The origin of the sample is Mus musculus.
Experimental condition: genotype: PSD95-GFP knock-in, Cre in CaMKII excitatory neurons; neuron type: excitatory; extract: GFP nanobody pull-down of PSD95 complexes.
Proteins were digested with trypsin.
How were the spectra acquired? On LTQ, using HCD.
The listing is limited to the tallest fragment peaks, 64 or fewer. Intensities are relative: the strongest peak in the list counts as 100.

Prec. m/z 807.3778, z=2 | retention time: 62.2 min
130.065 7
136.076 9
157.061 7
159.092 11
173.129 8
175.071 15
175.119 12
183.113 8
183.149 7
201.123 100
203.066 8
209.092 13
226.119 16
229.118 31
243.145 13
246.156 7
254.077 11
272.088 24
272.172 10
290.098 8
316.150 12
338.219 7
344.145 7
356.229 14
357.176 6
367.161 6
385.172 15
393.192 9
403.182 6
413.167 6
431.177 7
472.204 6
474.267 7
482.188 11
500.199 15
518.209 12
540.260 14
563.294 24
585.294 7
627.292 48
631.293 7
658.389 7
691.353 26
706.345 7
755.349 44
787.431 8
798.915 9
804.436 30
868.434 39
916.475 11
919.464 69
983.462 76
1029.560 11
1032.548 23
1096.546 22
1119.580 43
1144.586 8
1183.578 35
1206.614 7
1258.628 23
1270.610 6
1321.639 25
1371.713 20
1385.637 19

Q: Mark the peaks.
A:
y1 175.12
y2 246.16
y3 393.19
y4 540.26
y5 627.29
y6 755.35
y7 868.43
y8 983.46
y9 1096.55
y10 1183.58
y11 1270.61
y12 1385.64
b2 229.12
b3 344.15
b4 431.18
b5 518.21
b6 631.29
y5-CH4SO 563.29
y6-CH4SO 691.35
y7-CH4SO 804.44
y8-CH4SO 919.46
y9-CH4SO 1032.55
y10-CH4SO 1119.58
y11-CH4SO 1206.61
y12-CH4SO 1321.64
b4-H2O 413.17
b5-H2O 500.20
a2 201.12
a3 316.15
a4 403.18
internal-SS-H2O 157.06
internal-SS 175.07
internal-N[Deamidated]S 203.07
internal-N[Deamidated]SS-H2O 272.09
internal-N[Deamidated]SS 290.10
internal-DLQ 357.18

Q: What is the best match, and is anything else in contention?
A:
1. DLN[Deamidated]SSIDLQSFM[Oxidation]AR - confident

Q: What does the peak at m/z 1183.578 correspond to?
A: Ion: y10. m/z: 1183.578. Corresponds to the last 10 residues (SIDLQSFMAR), charge 1+.

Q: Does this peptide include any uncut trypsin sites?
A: Count: 0.